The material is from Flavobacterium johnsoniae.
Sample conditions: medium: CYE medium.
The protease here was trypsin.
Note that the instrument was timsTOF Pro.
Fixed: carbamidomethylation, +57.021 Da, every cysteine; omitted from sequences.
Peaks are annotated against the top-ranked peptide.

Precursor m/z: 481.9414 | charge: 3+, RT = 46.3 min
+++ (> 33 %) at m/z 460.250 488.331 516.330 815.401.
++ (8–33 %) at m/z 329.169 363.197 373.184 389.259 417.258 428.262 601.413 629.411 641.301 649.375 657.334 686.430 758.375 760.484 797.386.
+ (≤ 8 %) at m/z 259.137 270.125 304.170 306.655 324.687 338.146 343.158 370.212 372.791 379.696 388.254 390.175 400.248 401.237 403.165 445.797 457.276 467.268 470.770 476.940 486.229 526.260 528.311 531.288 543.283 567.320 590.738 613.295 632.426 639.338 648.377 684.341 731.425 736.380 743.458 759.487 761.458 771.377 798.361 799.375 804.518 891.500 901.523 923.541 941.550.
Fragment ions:
259.137,y(2)-17
329.169,y(6)(2+)
363.197,y(3)
379.696,y(7)(2+)
389.259,a(3)
417.258,b(3)
460.250,y(4)
488.331,a(4)
516.330,b(4)
526.260,y(5)-17
543.283,y(5)
601.413,a(5)
629.411,b(5)
657.334,y(6)
686.430,b(6)
758.375,y(7)
797.386,y(8)-18
798.361,y(8)-17
815.401,y(8)
901.523,b(8)
ID: RFLVIGTNT[-18.0106]PSTR
Confidence: 0.90
Molecular formula: C64H106N20O18
Theoretical neutral mass: 1442.7994 Da
Mass error: +2.1 ppm
Share of listed intensity explained: 63%
Neutral mass: 1442.802 Da
Residues the ladder does not order: R1-L3, S11-R13